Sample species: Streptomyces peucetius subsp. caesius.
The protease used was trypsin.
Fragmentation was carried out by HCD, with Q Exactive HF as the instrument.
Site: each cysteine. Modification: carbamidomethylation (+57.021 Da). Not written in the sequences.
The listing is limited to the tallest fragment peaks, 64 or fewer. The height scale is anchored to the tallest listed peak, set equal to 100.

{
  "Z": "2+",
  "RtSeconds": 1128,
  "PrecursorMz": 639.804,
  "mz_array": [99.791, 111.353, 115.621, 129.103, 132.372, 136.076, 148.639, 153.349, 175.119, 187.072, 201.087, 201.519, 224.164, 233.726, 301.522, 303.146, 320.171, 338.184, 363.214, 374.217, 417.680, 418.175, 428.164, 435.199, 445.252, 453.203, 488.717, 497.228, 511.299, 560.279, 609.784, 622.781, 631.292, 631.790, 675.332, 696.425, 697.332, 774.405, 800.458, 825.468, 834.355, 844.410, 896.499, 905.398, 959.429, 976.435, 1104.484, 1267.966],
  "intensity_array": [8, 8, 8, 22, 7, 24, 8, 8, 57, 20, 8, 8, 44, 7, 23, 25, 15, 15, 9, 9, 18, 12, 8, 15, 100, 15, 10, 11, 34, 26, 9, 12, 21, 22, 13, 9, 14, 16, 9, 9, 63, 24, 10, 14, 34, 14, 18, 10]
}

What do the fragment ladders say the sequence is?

The precursor appears at m/z 639.804 with charge 2+; its neutral mass is 1277.593 Da.

y-ion series, C-terminus onward, starting at 19.018 (water plus a proton):
y1 175.119: +156.101 = R
y3 374.217: +199.098 = a gap that could be A + Q
y4 445.252: +71.035 = A
y5 560.279: +115.027 = D
y6 697.332: +137.053 = H
y7 844.410: +147.078 = F
y8 959.429: +115.019 = D
Subtracting the last y ion from MH+: 319.17 = a gap that could be R + Y

b ions: N-terminus first, starting mass one proton (1.007):
b2 320.171: +319.164 = a gap that could be R + Y
b3 435.199: +115.028 = D
b(n) 834.355: +399.156 = a gap, not read here
b(n) 905.398: +71.043 = A
b(n) 976.435: +71.037 = A
b(n) 1104.484: +128.049 = Q
From the end of the b ladder to the whole peptide (MH+, less water): 156.11 = R

Reading, N- to C-terminus: [319.164 Da]DFHDAAQR (unresolved stretches are given as masses).

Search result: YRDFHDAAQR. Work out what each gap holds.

- YR: calculated 319.164, observed 319.164
Its calculated mass is 1277.590 Da, and the precursor gives 1277.593.

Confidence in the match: very strong
Peak annotations:
imm. Y	136.076
y1	175.119
int(DA)	187.072
b2-NH3	303.146
b2	320.171
y3	374.217
b6 2+	417.680
b3-NH3	418.175
b3	435.199
y4	445.252
b7 2+	453.203
b8 2+	488.717
y5	560.279
p-NH3 2+	631.292
p-NH3 2+ iso1	631.790
y6	697.332
b6	834.355
y7	844.410
b7	905.398
y8	959.429
b8	976.435
b9	1104.484